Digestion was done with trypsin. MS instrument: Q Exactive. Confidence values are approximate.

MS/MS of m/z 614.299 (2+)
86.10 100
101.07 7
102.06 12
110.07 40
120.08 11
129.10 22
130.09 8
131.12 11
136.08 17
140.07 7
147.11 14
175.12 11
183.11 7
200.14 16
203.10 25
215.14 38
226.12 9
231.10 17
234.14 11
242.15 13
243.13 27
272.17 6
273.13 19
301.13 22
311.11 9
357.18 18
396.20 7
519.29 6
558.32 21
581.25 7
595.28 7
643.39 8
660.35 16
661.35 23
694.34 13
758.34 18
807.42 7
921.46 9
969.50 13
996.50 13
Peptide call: LENIYM[Oxidation]VDSK (prob. 99%)
Formula: C53H86N12O19S | Calculated mass: 1226.5853 Da | Observed mass: 1226.583 Da
Peak labels:
147.11: y1
234.14: y2
595.28: y5
758.34: y6
243.13: b2
357.18: b3
129.10: y1-H2O
130.09: y1-NH3
694.34: y6-CH4SO
807.42: y7-CH4SO
921.46: y8-CH4SO
215.14: a2
86.10: imm. L/I
102.06: imm. E
136.08: imm. Y